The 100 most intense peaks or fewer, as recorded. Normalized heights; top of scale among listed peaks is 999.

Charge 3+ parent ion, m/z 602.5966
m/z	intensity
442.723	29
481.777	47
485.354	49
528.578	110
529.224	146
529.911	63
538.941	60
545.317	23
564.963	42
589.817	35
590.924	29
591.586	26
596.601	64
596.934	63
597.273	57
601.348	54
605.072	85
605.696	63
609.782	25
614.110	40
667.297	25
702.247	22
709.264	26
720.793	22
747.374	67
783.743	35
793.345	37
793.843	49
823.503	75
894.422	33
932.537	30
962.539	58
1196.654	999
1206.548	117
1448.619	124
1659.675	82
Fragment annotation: 442.723 -> y8++, 609.782 -> y11++, 667.297 -> y12++, 702.247 -> b6, 709.264 -> b12++, 747.374 -> y7, 793.345 -> y14++, 793.843 -> y14++ iso1, 1448.619 -> y13, 1659.675 -> b15
Match: GYHDDNGYHGWDGGKK
How sure: high
Mods: none; Chemical formula: C79H104N24O26; Theoretical neutral mass: 1804.7554 Da; Mass error: +7.0 ppm; Explained intensity: 17%; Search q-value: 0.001; From protein: glucan endo-1,3-beta-D-glucosidase (P43SY_006337, A0AAD5Q6S5); Position in protein: 417-432; Measured neutral mass: 1804.768 Da

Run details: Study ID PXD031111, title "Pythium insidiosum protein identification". The sample was obtained from Pythium sp. PV So7. Cell-free culture filtrate from Sabouraud dextrose broth cultures (7 days), concentrated, separated by SDS-PAGE, gel lanes cut and in-gel trypsin digested; nano-LC C18 (45 min gradient), micrOTOF-Q II data-dependent MS/MS; Mascot search against the Pi-S genome. The sample: strain: Pi-S; material: cell-free culture filtrate; medium: Sabouraud dextrose broth; time: 7 days; treatment: 37 °C (body temperature). Digest: trypsin. Instrument for these spectra: Bruker Daltonics micrOTOF series.